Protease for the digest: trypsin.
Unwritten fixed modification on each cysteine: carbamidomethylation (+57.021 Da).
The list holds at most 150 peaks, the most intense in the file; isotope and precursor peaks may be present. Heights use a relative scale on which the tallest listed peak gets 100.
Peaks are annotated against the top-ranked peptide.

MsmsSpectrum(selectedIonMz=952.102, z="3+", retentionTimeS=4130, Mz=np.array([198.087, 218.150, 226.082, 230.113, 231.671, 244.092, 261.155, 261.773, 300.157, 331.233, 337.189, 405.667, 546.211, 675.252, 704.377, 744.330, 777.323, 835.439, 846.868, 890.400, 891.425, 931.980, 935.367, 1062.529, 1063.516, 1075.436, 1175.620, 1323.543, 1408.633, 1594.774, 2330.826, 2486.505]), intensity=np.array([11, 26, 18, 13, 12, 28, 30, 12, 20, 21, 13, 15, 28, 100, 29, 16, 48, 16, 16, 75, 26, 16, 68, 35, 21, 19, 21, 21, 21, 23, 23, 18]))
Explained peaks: y2 218.150, int(NE-H2O) 226.082, int(NE) 244.092, int(DAI) 300.157, y3 331.233, b4 546.211, b5 675.252, y6 704.377, b7 935.367, y9 1062.529, y10 1175.620, b11 1323.543
Putative peptide: CRNDEPYTTDAINEITEQMNQLAK (prob. 90%)
Elemental formula: C117H188N34O45S2; Theoretical neutral mass: 2853.2909 Da; Bonds covered: 9 of 23; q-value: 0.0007; Precursor neutral mass: 2853.284 Da